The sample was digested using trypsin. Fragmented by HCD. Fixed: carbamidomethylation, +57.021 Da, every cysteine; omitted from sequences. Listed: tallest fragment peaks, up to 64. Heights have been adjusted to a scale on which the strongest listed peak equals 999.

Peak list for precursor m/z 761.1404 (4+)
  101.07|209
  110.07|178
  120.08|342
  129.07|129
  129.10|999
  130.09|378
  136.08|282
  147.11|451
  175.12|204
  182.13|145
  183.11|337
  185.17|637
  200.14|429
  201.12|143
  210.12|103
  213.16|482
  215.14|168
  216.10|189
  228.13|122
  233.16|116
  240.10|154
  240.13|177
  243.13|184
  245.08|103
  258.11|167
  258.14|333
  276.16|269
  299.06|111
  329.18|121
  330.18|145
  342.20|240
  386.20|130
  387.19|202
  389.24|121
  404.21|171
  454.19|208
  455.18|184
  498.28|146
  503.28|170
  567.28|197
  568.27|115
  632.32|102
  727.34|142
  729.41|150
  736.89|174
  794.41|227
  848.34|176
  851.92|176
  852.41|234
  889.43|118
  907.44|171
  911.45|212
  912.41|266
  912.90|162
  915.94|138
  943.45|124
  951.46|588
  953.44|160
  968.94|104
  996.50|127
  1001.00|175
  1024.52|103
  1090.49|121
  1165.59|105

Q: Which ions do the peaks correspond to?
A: 147.11 [y1+ +K], 276.16 [y2+ +E], 404.21 [y3+ +Q], 503.28 [y4+ +V], 632.32 [y5+ +E], 889.43 [y7+ +EQ], 736.89 [y12++], 794.41 [y13++ +D], 851.92 [y14++ +D], 915.94 [y15++ +Q], 951.46 [y16++ +A], 1001.00 [y17++ +V], 228.13 [b2+ +QV], 129.10 [y1-H2O+], 130.09 [y1-NH3+], 258.14 [y2-H2O+], 386.20 [y3-H2O+], 387.19 [y3-NH3+], 907.44 [y15-NH3++], 210.12 [b2-H2O+], 454.19 [b4-H2O+], 455.18 [b4-NH3+], 567.28 [b5-H2O+], 568.27 [b5-NH3+], 911.45 [b8-NH3+], 101.07 [a1+], 200.14 [a2+], 329.18 [a3+], 185.17 [internal LV-CO], 213.16 [internal LV], 216.10 [internal SQ], 240.10 [internal EQ-H2O], 245.08 [internal ED], 258.11 [internal EQ], 342.20 [internal LVE], 852.41 [y14++ isotope]

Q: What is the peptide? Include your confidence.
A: QVEDLKSQLVAQDDSQRLVEQEVQEK [99%]

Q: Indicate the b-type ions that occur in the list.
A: b2.

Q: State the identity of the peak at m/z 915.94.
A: m/z 915.94 is due to y15++, that is, the last 15 residues (QDDSQRLVEQEVQEK), charge 2+.

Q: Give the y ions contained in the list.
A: y1, y2, y3, y4, y5, y7, y12, y13, y14, y15, y16 and y17.